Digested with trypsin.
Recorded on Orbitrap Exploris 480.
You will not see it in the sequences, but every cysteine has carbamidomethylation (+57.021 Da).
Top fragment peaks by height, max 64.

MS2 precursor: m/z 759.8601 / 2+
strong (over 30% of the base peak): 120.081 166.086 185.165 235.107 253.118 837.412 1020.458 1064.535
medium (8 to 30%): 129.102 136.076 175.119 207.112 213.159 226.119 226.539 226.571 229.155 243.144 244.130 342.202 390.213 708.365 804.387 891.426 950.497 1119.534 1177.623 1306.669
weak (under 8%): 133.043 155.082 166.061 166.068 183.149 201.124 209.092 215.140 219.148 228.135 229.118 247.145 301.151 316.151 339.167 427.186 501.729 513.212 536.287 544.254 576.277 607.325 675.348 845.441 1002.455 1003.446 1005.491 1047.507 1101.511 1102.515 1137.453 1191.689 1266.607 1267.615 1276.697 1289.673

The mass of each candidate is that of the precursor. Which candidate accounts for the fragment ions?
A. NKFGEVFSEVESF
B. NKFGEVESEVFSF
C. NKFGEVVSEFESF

B, peptide NKFGEVESEVFSF. b and y ions matched: 7 for A, 11 for B and 7 for C.

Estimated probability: 99%
Explained peaks:
- Imm-F, 120.08
- y1, 166.09
- int(EV-CO), 201.12
- int(VF-CO), 219.15
- b2-NH3, 226.12
- int(EV), 229.12
- y2-H2O, 235.11
- b2, 243.14
- int(VF), 247.15
- y2, 253.12
- int(VES), 316.15
- b3, 390.21
- b9-H2O^2+, 501.73
- b5, 576.28
- b6, 675.35
- b7, 804.39
- b8, 891.43
- b9-H2O, 1002.46
- b9-NH3, 1003.45
- b9, 1020.46
- b10-H2O, 1101.51
- b10-NH3, 1102.52
- b10, 1119.53
- b11, 1266.61
- b11 13C, 1267.62